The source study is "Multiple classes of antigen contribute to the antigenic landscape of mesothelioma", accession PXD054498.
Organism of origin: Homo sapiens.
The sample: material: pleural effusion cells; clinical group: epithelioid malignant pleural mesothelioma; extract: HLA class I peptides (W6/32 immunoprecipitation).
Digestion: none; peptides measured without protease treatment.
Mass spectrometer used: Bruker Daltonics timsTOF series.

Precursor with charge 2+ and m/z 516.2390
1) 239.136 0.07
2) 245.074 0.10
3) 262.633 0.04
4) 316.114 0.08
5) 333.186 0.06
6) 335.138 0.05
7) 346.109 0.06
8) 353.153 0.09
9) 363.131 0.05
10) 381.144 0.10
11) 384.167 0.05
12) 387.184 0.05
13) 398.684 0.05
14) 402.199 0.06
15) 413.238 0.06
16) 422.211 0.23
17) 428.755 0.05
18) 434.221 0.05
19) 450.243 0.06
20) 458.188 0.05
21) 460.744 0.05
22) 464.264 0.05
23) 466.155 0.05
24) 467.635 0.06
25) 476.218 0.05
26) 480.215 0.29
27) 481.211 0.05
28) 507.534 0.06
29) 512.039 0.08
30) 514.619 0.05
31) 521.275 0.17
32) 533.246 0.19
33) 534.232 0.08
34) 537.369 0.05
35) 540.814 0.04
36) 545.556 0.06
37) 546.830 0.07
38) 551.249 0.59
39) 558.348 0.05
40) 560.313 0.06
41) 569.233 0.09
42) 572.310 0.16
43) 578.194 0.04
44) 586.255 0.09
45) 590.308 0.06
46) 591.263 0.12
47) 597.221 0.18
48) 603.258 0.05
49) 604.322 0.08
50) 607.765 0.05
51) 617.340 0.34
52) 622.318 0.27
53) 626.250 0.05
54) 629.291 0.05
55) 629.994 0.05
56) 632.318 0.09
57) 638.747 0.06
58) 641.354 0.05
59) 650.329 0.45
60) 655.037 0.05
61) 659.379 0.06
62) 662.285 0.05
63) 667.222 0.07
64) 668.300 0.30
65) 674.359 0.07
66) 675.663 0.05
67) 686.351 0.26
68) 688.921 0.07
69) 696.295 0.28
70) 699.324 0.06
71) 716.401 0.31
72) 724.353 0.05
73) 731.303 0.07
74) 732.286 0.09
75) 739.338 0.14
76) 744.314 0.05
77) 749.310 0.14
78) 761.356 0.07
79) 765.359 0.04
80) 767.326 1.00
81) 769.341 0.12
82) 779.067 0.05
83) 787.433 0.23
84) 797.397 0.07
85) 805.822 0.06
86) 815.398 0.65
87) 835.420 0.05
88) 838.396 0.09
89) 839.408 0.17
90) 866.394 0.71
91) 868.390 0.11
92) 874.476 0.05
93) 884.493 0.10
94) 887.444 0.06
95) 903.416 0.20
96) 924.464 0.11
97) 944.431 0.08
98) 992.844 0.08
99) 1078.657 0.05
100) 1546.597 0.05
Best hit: SEEGGHVAVF
P(correct): 99%
Formula: C45H66N12O16 | Theoretical neutral mass: 1030.4720 Da | Cleavages seen: 8 of 9 | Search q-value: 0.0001 | Species: Homo sapiens
Explained peaks: 572.310 [y(5)], 686.351 [y(7) +GG], 815.398 [y(8) +E], 944.431 [y(9) +E], 597.221 [b(6)], 696.295 [b(7) +V], 767.326 [b(8) +A], 384.167 [b(8) 2+], 866.394 [b(9) +V], 749.310 [b(8)-H2O], 569.233 [a(6)], 668.300 [a(7)], 739.338 [a(8)], 838.396 [a(9)], 381.144 [EGGH internal]
Probably co-isolated: DEAVGVQKW, charge 2, m/z 516.26; its peaks: 245.074 [b(2)], 316.114 [b(3)], 333.186 [y(2)], 560.313 [y(4)], 617.340 [y(5)], 699.324 [b(7)], 716.401 [y(6)], 787.433 [y(7)]